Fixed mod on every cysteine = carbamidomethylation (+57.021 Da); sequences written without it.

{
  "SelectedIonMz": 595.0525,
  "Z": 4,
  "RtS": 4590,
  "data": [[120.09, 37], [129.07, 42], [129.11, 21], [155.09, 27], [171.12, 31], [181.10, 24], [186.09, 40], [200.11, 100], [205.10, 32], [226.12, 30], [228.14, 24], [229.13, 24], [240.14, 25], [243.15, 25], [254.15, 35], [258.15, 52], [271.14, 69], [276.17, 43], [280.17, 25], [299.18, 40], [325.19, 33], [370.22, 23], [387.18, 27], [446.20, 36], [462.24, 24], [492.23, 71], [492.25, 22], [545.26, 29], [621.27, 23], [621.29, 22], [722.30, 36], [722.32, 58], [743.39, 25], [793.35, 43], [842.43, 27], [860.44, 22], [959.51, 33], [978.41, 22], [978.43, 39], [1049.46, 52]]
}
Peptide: FGVSATPTVVAGAAVAGGATAESEEK (fairly confident)
Chemical formula: C102H165N27O38; Precursor error: +0.0 ppm; Explained intensity: 38%; Cleavages seen: 10 of 25; Taxon: Helicobacter pylori; Order not fixed by the main ion series: F1-G2, V3-A5, T6-V9, A11-V15, G17-A19, T20-A21, S23-E24, E25-K26
Peak identities:
ion	m/z
y4	492.23
y2-H2O	258.15
y11	1049.46
y7	793.35
y2	276.17
y10	978.43
b10	959.51
b2	205.10
b6-H2O	545.26
b9-H2O	842.43
y3-H2O	387.18
b8-H2O	743.39
b5	462.24
y5	621.27
b9	860.44

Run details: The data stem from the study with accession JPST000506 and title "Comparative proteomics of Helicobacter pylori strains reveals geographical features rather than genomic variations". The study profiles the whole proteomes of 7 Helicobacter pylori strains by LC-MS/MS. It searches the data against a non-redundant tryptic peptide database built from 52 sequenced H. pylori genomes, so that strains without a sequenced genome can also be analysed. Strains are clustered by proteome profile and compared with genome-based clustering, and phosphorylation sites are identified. The sample: organism: Helicobacter pylori. Proteins were subjected to digestion with trypsin.